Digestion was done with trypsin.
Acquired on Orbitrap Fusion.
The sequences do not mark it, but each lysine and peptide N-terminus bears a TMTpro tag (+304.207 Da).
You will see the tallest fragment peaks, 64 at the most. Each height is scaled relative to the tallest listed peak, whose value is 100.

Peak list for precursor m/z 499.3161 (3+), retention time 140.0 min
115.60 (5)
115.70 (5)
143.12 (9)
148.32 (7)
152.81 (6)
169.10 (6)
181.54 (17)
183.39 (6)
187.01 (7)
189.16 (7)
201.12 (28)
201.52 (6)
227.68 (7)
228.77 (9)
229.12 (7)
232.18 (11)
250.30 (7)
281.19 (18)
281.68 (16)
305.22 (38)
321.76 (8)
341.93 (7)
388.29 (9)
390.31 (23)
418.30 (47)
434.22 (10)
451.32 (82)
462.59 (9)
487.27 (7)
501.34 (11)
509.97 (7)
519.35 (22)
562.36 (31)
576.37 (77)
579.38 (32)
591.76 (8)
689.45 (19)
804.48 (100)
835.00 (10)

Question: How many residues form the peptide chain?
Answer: A total of 8 residues.

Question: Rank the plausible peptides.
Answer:
1. ITGLDLQK - 99%

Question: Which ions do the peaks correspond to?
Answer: 804.48 b5+; 451.32 y1+; 576.37 b3+; 418.30 b1+; 305.22 intact tag; 579.38 y2+; 562.36 y2-NH3+; 201.12 int. LD-CO; 390.31 a1+; 519.35 b2+; 689.45 b4+; 281.68 y2-NH3++; 501.34 b2-H2O+; 229.12 int. LD